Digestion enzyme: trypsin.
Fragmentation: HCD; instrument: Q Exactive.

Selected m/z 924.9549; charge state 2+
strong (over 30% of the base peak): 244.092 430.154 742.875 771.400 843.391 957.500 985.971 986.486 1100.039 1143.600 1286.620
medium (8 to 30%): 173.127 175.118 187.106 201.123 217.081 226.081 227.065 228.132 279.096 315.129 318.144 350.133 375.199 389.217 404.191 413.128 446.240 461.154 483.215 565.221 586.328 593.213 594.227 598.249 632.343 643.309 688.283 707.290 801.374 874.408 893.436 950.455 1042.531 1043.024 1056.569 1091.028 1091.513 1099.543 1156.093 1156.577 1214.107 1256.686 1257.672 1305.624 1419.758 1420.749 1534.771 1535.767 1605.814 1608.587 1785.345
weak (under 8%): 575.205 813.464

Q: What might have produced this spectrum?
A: DQADYISVPVEGPYKPA
Chance of being right: 0.99

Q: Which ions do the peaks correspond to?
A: y2 187.106; y6 632.343; y9 957.500; y10 1056.569; y11 1143.600; y12 1256.686; y13 1419.758; y14 1534.771; y15 1605.814; b2 244.092; b3 315.129; b4 430.154; b5 593.213; b2-H2O 226.081; b2-NH3 227.065; b4-NH3 413.128; b5-H2O 575.205; b6-H2O 688.283; a5 565.221; internal-GPY 318.144; internal-ADY 350.133; internal-PYK 389.217; internal-GPYK 446.240; internal-PVEGPY 643.309; y13 M+1 1420.749; y14 M+1 1535.767

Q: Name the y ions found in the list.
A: y2, y6, y9, y10, y11, y12, y13, y14 and y15.